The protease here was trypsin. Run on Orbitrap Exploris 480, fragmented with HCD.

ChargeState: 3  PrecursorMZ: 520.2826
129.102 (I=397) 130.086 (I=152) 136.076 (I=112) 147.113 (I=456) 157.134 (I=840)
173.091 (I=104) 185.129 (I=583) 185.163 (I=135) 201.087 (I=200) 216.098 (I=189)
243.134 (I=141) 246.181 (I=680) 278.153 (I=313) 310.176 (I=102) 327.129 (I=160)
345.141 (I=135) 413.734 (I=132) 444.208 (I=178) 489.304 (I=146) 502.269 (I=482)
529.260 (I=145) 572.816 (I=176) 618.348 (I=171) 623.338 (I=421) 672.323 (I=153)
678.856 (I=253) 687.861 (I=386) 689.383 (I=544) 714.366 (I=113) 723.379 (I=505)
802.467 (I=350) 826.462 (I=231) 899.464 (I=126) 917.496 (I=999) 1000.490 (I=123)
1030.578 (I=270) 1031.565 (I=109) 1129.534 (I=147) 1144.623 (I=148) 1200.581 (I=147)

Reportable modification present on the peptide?
Negative.

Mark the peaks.
147.113 is y1 | 246.181 is y2 | 489.304 is y4 | 618.348 is y5 | 689.383 is y6 | 802.467 is y7 | 917.496 is y8 | 1030.578 is y9 | 1144.623 is y10 | 572.816 is y10^2 | 623.338 is y11^2 | 687.861 is y12^2 | 723.379 is y13^2 | 185.129 is b2 | 529.260 is b5 | 129.102 is y1-H2O | 130.086 is y1-NH3 | 678.856 is y12-H2O^2 | 157.134 is a2 | 173.091 is internal AE-CO | 201.087 is internal AE | 216.098 is internal TN | 327.129 is internal ETN-H2O | 345.141 is internal ETN | 444.208 is internal TNID

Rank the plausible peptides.
LAETNIDIAEKDVK
Certainty: 0.99

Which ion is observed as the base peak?
The m/z 917.496 peak is y8, meaning the last 8 residues (DIAEKDVK), charge 1+.

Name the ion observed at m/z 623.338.
m/z 623.338 = y11^2; the last 11 residues (TNIDIAEKDVK), charge 2+.